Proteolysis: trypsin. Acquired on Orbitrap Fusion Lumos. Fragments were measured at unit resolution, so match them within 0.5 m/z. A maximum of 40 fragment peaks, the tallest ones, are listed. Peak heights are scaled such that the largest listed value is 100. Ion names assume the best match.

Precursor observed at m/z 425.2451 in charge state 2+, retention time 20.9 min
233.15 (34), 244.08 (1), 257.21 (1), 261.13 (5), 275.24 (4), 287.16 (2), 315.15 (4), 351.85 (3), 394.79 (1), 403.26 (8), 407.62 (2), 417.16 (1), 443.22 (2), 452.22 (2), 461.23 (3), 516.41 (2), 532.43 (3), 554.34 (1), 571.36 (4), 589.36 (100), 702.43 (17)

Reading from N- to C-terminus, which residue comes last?
K, lysine.

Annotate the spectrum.
a2+ (233.15), b2+ (261.13), y2+ (275.24), y7++ (351.85), y4+ (403.26), y5+ (532.43), y6-H2O+ (571.36), y6+ (589.36), y7+ (702.43)

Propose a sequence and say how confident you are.
FIGEGAKK
Est. probability: 99%

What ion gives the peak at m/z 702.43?
Ion: y7+. m/z: 702.43. Corresponds to the last 7 residues (IGEGAKK), charge 1+.

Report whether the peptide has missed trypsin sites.
1 found, after K7.

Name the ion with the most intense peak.
The ion observed at m/z 589.36 is y6+. It represents the last 6 residues (GEGAKK), charge 1+.